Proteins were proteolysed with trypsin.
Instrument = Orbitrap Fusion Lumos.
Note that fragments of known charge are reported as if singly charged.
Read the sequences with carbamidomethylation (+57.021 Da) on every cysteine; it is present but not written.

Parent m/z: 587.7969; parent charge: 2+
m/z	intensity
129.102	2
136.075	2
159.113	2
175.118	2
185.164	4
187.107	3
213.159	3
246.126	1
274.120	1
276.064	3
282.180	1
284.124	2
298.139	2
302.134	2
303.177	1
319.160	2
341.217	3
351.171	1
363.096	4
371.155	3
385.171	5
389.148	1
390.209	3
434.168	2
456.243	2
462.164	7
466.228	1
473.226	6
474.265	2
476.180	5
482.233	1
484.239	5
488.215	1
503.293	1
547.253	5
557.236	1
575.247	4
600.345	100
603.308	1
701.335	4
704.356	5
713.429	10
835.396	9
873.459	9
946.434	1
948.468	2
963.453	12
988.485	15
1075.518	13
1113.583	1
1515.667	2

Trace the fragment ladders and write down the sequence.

The precursor m/z of 587.7969 at charge 2+ translates to a neutral mass of 1173.579 Da.

y series from the C-terminal end, starting value H2O + H+ (19.018):
y1 175.118: +156.100 = R
y2 303.177: +128.059 = Q
y3 390.209: +87.032 = S
y4 503.293: +113.084 = L/I
y5 600.345: +97.052 = P
y6 713.429: +113.084 = L/I
y7 873.459: +160.030 = C(+57.02)
y8 988.485: +115.026 = D
y9 1075.518: +87.033 = S
MH+ minus the last y ion: 99.07 = V

With a proton (1.007) as the starting point, the b ladder from the N-terminus reads:
b2 187.107: +186.100 = a gap that could be S + V
b3 302.134: +115.027 = D
b4 462.164: +160.030 = C(+57.02)
b5 575.247: +113.083 = L/I

The peptide comes out as VSDCIPLSQR, calculated mass 1173.581 Da. The steps do not tell L from I, so the letters chosen there are not shown by the ladders.

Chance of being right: 99%
Ions assigned:
ion	m/z
a2	159.113
y1	175.118
b2	187.107
int(CI-CO)	246.126
int(CI)	274.120
int(DC)	276.064
b3-H2O	284.124
b3	302.134
y2	303.177
int(SDC)	363.096
int(DCI)	389.148
y3	390.209
a4	434.168
b4	462.164
int(SDCI)	476.180
y4	503.293
a5	547.253
b5-H2O	557.236
b5	575.247
y5	600.345
y6	713.429
y7	873.459
y8	988.485
y9	1075.518